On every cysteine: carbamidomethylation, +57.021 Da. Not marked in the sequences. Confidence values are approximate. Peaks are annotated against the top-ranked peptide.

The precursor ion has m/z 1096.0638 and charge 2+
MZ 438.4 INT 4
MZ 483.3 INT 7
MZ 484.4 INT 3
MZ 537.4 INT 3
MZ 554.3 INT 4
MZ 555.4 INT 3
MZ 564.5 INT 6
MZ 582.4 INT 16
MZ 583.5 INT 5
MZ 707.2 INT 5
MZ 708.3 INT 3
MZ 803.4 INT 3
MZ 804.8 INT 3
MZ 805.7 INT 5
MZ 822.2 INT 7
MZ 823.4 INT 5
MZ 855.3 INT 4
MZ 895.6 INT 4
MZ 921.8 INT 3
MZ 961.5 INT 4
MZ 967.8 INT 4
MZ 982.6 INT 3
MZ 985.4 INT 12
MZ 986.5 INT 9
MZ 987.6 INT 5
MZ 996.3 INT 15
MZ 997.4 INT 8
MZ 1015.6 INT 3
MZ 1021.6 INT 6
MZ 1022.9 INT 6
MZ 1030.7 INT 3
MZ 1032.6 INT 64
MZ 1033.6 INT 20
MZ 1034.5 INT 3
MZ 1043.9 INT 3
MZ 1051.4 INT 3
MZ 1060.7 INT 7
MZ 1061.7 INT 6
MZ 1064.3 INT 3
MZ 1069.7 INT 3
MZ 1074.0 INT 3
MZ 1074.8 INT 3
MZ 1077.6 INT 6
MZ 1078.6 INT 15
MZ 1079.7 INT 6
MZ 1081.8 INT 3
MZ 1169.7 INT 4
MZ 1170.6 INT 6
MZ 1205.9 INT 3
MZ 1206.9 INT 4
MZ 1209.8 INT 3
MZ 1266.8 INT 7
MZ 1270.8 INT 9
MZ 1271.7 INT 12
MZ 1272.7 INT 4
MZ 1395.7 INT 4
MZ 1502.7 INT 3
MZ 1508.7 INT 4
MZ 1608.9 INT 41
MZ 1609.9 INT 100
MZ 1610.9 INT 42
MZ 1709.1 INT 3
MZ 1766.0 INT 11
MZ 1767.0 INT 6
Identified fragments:
y14 1608.9
b7 582.4
y19++ 996.3
y8 985.4
y8 isotope 986.5
y11 1270.8
b6 483.3
b7-H2O 564.5
b11 1021.6
b7 isotope 583.5
y6 707.2
a7 554.3
b12-H2O 1074.8
Match: VVAGVGVPQITAIYDCATEAR picked at isotope +1 (probable)
Chemical formula: C95H156N26O31S | Precursor neutral mass: 2190.113 Da (M+1 peak) | Order not shown by the fragments: A3-G6, P8-I10, A12-I13, Y14-D15, C16-R21

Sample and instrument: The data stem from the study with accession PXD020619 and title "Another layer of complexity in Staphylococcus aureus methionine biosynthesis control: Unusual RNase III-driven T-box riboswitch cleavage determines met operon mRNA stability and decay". The sample originates from Staphylococcus aureus subsp. aureus str. Newman. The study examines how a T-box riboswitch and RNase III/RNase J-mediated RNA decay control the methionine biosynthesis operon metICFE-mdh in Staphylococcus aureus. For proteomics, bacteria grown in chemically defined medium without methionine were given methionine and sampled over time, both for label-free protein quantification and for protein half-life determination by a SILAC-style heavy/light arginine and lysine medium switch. Sample details: strain: Newman; material: cells; medium: chemically defined medium without methionine; treatment: methionine addition after methionine deprivation; dose: 10 mM methionine; time: 60 min after methionine addition; method: Orbitrap Elite, label-free. The peptides result from digestion with trypsin. Fragmentation was carried out by CID. Low-resolution MS/MS; allow 0.5 m/z on fragment masses.